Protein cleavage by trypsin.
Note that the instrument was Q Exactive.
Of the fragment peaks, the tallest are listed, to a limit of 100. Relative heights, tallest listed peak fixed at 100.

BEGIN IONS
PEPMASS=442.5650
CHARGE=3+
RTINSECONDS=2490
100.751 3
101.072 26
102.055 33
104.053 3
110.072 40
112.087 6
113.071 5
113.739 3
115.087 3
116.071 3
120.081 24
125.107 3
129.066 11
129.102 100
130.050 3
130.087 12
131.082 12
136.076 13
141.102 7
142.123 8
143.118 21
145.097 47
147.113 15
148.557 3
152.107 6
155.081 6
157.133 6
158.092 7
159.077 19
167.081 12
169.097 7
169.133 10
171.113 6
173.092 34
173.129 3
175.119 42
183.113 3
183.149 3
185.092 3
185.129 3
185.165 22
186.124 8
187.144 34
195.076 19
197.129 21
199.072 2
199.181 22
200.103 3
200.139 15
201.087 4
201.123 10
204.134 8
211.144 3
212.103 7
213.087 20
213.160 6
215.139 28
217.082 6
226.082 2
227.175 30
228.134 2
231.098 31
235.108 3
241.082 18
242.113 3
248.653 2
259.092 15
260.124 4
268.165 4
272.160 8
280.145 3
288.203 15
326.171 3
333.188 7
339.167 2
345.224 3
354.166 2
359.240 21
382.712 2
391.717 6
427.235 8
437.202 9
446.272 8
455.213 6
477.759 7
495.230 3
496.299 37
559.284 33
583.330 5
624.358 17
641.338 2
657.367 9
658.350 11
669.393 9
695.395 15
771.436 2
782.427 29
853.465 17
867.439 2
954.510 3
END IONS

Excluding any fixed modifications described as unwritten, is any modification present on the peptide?
No, none to report.

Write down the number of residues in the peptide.
Residues: 12.

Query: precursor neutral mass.
Neutral mass = 3 × (m/z − 1.00728) = 1324.673 Da.

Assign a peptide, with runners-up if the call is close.
EELTASAQHALR
Match confidence: 99%

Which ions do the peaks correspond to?
| m/z | ion |
|---|---|
| 101.07 | imm(Q) |
| 102.06 | a1 |
| 110.07 | imm(H) |
| 112.09 | imm(R-NH3) |
| 158.09 | y1-NH3 |
| 175.12 | y1 |
| 231.10 | a2 |
| 241.08 | b2-H2O |
| 242.11 | internal-TAS-H2O |
| 248.65 | y4++ |
| 259.09 | b2 |
| 260.12 | internal-TAS |
| 288.20 | y2 |
| 354.17 | b3-H2O |
| 359.24 | y3 |
| 382.71 | y7-H2O++ |
| 391.72 | y7++ |
| 427.24 | y8++ |
| 455.21 | b4-H2O |
| 477.76 | y9++ |
| 496.30 | y4 |
| 624.36 | y5 |
| 695.40 | y6 |
| 782.43 | y7 |
| 853.47 | y8 |
| 954.51 | y9 |

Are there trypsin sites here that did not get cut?
No missed sites.

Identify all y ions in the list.
y1, y2, y3, y4, y5, y6, y7, y8 and y9.